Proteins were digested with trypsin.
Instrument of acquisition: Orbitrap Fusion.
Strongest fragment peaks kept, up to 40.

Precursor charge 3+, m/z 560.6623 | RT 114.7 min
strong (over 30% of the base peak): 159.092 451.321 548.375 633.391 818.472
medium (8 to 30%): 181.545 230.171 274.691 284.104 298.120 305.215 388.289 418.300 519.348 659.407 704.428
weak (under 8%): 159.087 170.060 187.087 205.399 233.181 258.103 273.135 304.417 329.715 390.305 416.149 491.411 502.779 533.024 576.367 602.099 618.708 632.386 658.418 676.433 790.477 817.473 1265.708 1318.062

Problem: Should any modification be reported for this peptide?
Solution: Yes. Modification(s): a TMTpro tag on the N-terminus and a TMTpro tag on K10.

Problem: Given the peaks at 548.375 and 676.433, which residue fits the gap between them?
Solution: It works out to 128.058, which fits glutamine (Q) (residue mass 128.059).

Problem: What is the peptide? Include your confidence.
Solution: [+304.2071]-LTGGANWQPK[+304.2071]
Chance of being right: 0.99

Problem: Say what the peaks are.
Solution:
imm. W: 159.09
y_2++: 274.69
tag ion: 305.22
a_1: 390.31
b_1: 418.30
y_1: 451.32
b_2: 519.35
y_2: 548.38
b_3: 576.37
b_4: 633.39
y_3-H2O: 658.42
y_3-NH3: 659.41
y_3: 676.43
b_5: 704.43
a_6: 790.48
b_6: 818.47

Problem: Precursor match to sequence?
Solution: The computed m/z is 560.6623; the error is therefore -0.1 ppm.

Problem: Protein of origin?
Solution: Clathrin coat assembly protein AP180 (Snap91, Q61548), residues 787 to 796.

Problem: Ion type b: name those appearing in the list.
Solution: b1, b2, b3, b4, b5 and b6.